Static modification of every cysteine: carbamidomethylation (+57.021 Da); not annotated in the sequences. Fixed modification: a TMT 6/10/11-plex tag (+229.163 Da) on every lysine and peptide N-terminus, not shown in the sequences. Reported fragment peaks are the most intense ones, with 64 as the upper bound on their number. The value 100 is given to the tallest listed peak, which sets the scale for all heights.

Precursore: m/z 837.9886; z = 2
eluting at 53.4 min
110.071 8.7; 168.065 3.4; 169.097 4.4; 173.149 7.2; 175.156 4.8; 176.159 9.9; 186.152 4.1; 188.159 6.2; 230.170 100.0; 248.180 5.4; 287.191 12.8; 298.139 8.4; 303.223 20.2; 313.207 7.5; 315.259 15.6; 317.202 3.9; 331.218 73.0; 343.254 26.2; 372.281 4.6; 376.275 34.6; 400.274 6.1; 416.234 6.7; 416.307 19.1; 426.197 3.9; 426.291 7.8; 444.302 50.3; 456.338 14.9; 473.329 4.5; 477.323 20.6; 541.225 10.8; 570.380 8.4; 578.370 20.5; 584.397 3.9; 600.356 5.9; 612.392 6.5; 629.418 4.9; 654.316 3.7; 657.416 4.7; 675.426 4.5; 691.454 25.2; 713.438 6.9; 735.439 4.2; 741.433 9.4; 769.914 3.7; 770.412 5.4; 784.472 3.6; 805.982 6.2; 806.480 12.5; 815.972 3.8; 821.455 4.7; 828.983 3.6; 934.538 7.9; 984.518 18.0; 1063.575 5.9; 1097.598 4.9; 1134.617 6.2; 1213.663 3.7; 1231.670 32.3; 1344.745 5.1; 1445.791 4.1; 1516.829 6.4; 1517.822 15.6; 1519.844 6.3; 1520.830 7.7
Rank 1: TLPAEQDLTTK
Reliability: high, 99%
Molecular formula: C68[13C]8H129N15[15N]2O24
Monoisotopic mass: 1673.9605 Da
Precursor mass error: +1.3 ppm
Matched intensity: 67%
Bond coverage: 10 of 10
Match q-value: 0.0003
Order not fixed by the main ion series: none
Ions assigned: [(169.097, "int PA"), (230.170, "whole tag"), (298.139, "int PAE"), (303.223, "a1"), (331.218, "b1"), (376.275, "y1"), (416.307, "a2"), (426.197, "int PAEQ"), (426.291, "b2-H2O"), (444.302, "b2"), (477.323, "y2"), (541.225, "int PAEQD"), (578.370, "y3"), (584.397, "a4"), (612.392, "b4"), (691.454, "y4"), (713.438, "a5"), (741.433, "b5"), (806.480, "y5"), (828.983, "parent-H2O^2+"), (934.538, "y6"), (984.518, "b7"), (1063.575, "y7"), (1097.598, "b8"), (1134.617, "y8"), (1213.663, "y9-H2O"), (1231.670, "y9"), (1344.745, "y10")]

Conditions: The study's record names Homo sapiens and Mus musculus. Lysis, reduction/alkylation, SP3 trypsin digestion, TMT isobaric labelling, pooling, offline high pH reversed-phase fractionation; nanoLC C18 with DDA on Orbitrap Fusion Lumos, positive mode. Conditions of this sample: method: TMT isobaric labelling, high pH reversed-phase fractionation, nanoLC-MS/MS DDA; fraction: fraction 11. enzyme=trypsin. The data were collected using HCD fragmentation.